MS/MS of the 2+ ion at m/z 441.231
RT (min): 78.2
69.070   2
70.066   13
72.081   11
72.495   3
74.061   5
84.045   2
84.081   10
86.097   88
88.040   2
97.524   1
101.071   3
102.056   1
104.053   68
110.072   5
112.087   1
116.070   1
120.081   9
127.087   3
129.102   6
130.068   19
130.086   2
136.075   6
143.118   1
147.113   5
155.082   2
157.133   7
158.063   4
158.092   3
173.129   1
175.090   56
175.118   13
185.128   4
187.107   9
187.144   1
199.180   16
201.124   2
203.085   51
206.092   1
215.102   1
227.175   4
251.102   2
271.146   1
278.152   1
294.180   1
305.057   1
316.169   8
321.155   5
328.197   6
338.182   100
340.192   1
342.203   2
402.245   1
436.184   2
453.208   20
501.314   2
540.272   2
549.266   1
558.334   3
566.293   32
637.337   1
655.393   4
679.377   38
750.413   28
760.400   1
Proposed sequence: MAIIDYR (0.99)
Mods: none | Molecular formula: C39H64N10O11S | Monoisotopic mass: 880.4477 Da | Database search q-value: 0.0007 | Precursor neutral mass: 880.447 Da | Peptide ends: one end was not made by the enzyme | Residues whose order the peaks leave open: none
Identified fragments: y1 at 175.118; y2 at 338.182; y3 at 453.208; y4 at 566.293; y5 at 679.377; y5++ at 340.192; y6 at 750.413; b2 at 203.085; b3 at 316.169; y1-NH3 at 158.092; y2-NH3 at 321.155; y3-NH3 at 436.184; y4-NH3 at 549.266; a2 at 175.090; int AI-CO at 157.133; int AI at 185.128; int II-CO at 199.180; int II at 227.175; int IID at 342.203; Imm-L/I at 86.097; Imm-D at 88.040; Imm-M at 104.053; Imm-R-NH3 at 112.087; Imm-Y at 136.075

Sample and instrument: The sample was taken from Arabidopsis thaliana. The study asks which proteins are near the Arabidopsis FRIENDLY (FMT) protein during translation, using TurboID proximity labelling. Seedlings expressing Turbo-FMT or the Turbo-YFP control were labelled with biotin, with or without prior cycloheximide to block translation. Biotinylated proteins were purified and identified by LC-MS/MS. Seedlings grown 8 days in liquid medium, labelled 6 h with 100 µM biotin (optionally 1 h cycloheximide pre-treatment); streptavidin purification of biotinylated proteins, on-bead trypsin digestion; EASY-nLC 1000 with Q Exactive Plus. Conditions of this sample: material: seedlings; time: 8 days growth, 6 h biotin labelling; medium: liquid medium; extract: streptavidin-purified biotinylated proteins, on-bead trypsin digest. Protease for the digest: trypsin. The instrument was Q Exactive Plus.